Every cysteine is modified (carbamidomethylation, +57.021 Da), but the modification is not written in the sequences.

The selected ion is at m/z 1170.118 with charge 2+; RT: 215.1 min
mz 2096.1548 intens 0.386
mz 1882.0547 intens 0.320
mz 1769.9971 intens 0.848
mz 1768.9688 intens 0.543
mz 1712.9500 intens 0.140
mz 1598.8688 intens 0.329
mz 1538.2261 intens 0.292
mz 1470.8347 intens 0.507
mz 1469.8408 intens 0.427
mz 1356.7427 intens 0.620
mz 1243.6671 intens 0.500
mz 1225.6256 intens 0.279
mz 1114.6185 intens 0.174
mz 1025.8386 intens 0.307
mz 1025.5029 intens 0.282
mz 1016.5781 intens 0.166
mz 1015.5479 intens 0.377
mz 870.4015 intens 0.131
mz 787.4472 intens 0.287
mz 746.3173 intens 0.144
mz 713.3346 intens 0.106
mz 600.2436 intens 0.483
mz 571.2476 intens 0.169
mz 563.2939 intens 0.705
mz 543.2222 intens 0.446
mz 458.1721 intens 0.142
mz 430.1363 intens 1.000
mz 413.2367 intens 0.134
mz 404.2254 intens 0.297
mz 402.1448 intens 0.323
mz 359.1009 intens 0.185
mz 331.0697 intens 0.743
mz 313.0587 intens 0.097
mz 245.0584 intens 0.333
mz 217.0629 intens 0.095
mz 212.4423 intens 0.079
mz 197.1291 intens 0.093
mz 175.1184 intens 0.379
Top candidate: M[Oxidation]D[Dehydrated]NVIGLEIIEVVEQAAIASAR (90%)
Modifications: oxidation on M1 and dehydration on D2
Elemental formula: C101H171N27O34S
Monoisotopic mass: 2338.2202 Da
Share of listed intensity explained: 48%
Backbone bonds with an ion: 13 of 21
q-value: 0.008
Residues the ladder does not order: M1-D2, G6-L7, V13-E14, Q15-I18, A19-A21
Annotation: y13 at 1356.7427, y17 at 1768.9688, y14+i at 1470.8347, y12 at 1243.6671, y14 at 1469.8408, y1 at 175.1184, y10 at 1015.5479, b2 at 245.0584, y15 at 1598.8688, y18 at 1882.0547, y4 at 404.2254, y8 at 787.4472, b11 at 1225.6256, b3 at 359.1009, y11 at 1114.6185, b5 at 571.2476, b4 at 458.1721, internal-IGLE at 413.2367, b8 at 870.4015, a2 at 217.0629

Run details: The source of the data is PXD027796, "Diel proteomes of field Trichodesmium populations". Field populations of the nitrogen-fixing cyanobacterium Trichodesmium were sampled over a diel cycle in the subtropical Atlantic to follow day-night oscillations of the proteome. Colonies were collected in biological triplicate at several time points, and the study asks how photosynthesis and nitrogen fixation can occur together during the day. The sample: organism: Trichodesmium; material: colonies of mixed morphology; setting: open ocean surface, subtropical Atlantic; extract: SDS protein extract, tryptic digest. Digestion: trypsin. MS used: Q Exactive HF.